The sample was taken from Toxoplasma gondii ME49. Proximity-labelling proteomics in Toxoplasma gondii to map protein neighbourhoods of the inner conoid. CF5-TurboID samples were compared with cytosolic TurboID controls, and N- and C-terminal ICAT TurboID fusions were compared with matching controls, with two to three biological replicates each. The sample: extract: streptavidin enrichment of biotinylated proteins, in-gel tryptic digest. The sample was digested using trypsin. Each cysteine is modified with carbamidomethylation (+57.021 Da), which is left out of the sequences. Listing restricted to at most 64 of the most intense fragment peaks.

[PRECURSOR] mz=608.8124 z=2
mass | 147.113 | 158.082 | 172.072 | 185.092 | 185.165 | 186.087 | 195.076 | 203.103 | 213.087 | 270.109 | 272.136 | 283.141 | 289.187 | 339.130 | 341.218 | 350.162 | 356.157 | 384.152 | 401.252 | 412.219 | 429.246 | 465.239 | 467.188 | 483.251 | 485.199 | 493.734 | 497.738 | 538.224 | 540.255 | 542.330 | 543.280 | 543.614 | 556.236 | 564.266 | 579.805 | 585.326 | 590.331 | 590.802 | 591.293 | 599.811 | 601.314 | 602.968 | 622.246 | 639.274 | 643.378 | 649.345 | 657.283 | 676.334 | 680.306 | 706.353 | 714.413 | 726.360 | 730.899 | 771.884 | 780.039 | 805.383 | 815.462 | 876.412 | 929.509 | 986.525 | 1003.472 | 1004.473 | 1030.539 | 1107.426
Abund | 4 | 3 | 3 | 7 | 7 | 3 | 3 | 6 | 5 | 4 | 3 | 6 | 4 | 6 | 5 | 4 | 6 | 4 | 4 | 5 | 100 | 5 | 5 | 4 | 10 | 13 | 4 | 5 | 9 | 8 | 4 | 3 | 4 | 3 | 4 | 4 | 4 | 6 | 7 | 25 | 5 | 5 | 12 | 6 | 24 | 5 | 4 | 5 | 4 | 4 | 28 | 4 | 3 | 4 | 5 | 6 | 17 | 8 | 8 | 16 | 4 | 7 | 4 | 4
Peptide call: ETGNTATIPGQK - near certain
Modified residues: none; Monoisotopic mass: 1215.6095 Da; Precursor error: +0.6 ppm; Explained intensity: 56%; Protein match: AP2 domain transcription factor AP2IV-5 (AP2IV5, A0A125YK17); Protein positions: 1815-1826; Taxon: Toxoplasma gondii; Observed mass: 1215.610 Da; Order not fixed by the main ion series: E1-T2, P9-Q11
Ions assigned: {"147.113": "y1", "172.072": "int(GN)", "186.087": "int(GQ)", "203.103": "a2", "213.087": "b2-H2O", "270.109": "b3-H2O", "283.141": "int(PGQ)", "384.152": "b4-H2O", "412.219": "y4-NH3", "429.246": "y4", "485.199": "b5-H2O", "542.330": "y5", "556.236": "b6-H2O", "599.811": "prec-H2O^2", "643.378": "y6", "657.283": "b7-H2O", "714.413": "y7", "815.462": "y8", "929.509": "y9", "986.525": "y10"}